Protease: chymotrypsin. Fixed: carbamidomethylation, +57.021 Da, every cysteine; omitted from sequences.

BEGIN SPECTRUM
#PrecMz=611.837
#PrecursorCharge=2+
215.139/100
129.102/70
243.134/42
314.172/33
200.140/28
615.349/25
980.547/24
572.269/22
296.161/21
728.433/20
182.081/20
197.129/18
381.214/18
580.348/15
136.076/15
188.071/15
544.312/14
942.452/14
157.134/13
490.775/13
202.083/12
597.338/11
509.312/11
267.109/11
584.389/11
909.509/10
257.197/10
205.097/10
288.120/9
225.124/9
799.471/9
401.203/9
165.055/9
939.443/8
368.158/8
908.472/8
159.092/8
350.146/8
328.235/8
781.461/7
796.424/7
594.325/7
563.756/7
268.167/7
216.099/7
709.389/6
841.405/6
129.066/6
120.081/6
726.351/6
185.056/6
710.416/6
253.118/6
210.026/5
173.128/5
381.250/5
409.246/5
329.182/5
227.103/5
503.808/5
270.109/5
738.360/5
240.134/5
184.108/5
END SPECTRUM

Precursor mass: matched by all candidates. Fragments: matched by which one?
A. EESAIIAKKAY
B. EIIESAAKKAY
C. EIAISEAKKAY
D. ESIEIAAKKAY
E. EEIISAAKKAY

C, EIAISEAKKAY. b and y ions that find a matching peak: 5 for A, 8 for B, 12 for C, 6 for D and 5 for E.

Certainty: 0.99
Labelled peaks: immonium Y 136.076 | y1 182.081 | internal AK 200.140 | a2 215.139 | b2-H2O 225.124 | b2 243.134 | y2 253.118 | internal KK 257.197 | internal SEA-H2O 270.109 | internal SEA 288.120 | b3-H2O 296.161 | b3 314.172 | internal AKK 328.235 | internal EAK 329.182 | y3 381.214 | internal AISE 401.203 | b4-H2O 409.246 | y9^2 490.775 | y4 509.312 | y5 580.348 | y6 709.389 | y7 796.424 | y8 909.509 | y9 980.547